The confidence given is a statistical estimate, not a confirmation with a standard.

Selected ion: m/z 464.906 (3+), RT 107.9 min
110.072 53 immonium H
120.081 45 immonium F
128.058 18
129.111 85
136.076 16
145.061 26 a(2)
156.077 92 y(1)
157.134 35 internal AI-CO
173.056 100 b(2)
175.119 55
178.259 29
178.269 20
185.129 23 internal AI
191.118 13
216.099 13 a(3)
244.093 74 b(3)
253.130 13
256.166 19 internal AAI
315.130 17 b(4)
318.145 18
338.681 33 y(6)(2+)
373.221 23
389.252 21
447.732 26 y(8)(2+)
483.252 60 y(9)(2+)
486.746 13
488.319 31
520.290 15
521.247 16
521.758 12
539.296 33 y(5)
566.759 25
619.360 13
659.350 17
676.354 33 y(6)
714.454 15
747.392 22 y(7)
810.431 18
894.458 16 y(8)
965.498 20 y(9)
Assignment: DGAAIAFAHGLNVH
Confidence in the match: 99%
Modified residues: none | Chemical formula: C62H93N19O18 | Matched intensity: 61% | Protein: Ketol-acid reductoisomerase (NADP(+)) (ilvC, Q2K6M2) | Residues: 100-113 | Protein's organism: Rhizobium etli | Order taken from the database: D1-G2, G10-V13

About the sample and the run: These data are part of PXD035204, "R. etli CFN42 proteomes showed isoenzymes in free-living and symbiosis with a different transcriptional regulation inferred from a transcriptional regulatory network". Biological source: Rhizobium etli CFN 42. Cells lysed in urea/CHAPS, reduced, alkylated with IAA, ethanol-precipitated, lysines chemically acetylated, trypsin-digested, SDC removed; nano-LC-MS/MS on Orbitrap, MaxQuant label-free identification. Sample details: strain: CFN42; material: free-living cells; setting: free-living culture; time: 6 h growth; medium: minimal medium with ammonium chloride and succinate. The peptides come from proteins digested with trypsin. Instrument: LTQ; fragmentation: HCD.